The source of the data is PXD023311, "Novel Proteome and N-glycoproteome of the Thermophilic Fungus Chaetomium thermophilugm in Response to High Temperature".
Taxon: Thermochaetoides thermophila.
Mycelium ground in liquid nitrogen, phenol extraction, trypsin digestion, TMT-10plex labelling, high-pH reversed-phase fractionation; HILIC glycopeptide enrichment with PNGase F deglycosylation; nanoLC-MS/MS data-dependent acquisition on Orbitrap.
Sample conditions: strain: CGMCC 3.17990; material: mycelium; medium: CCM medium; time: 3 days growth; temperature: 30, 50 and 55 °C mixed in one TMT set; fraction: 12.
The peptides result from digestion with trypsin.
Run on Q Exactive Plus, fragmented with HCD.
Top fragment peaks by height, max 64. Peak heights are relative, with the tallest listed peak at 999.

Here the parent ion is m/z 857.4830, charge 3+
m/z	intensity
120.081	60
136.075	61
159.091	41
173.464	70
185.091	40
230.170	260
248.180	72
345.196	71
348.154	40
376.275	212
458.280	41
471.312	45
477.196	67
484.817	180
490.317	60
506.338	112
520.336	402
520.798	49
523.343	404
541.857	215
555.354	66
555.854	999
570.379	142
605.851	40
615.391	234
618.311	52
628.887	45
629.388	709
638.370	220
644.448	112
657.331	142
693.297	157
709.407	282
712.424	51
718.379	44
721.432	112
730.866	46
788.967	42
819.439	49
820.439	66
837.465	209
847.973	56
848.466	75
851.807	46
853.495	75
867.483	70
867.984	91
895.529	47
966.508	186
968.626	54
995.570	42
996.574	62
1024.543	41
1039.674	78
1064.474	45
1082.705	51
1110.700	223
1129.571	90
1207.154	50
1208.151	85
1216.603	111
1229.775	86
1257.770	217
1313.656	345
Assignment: (+229.16)-GK(+229.16)PLNAAFPSYEQADFK(+229.16) 0.90
PTMs: a TMT 6/10/11-plex tag on the N-terminus, a TMT 6/10/11-plex tag on K2 and a TMT 6/10/11-plex tag on K17; Monoisotopic mass: 2569.4149 Da; Precursor error: +4.8 ppm; Intensity explained: 74%; Bond coverage: 13 of 16; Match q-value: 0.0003; Protein: Uncharacterized protein (CTHT_0001020, G0RYY5); Location: 246-262; Neutral mass: 2569.427 Da
Matched peaks: 376.28 -> y(1)+, 523.34 -> y(2)+, 638.37 -> y(3)+, 709.41 -> y(4)+, 837.47 -> y(5)+, 966.51 -> y(6)+, 1129.57 -> y(7)+, 1216.60 -> y(8)+, 1313.66 -> y(9)+, 657.33 -> y(9)++, 730.87 -> y(10)++, 644.45 -> b(2)+, 968.63 -> b(5)+, 484.82 -> b(5)++, 520.34 -> b(6)++, 1110.70 -> b(7)+, 555.85 -> b(7)++, 1257.77 -> b(8)+, 629.39 -> b(8)++, 721.43 -> b(10)++, 867.48 -> b(12)++, 1024.54 -> b(15)++, 820.44 -> y(5)-NH3+, 712.42 -> b(10)-H2O++, 1082.71 -> a(7)+, 1229.78 -> a(8)+, 851.81 -> p-NH3+++, 185.09 -> internal PS, 348.15 -> internal PSY, 477.20 -> internal PSYE, 120.08 -> Imm-F, 136.08 -> Imm-Y, 230.17 -> intact tag, 867.98 -> b(12)++ M+1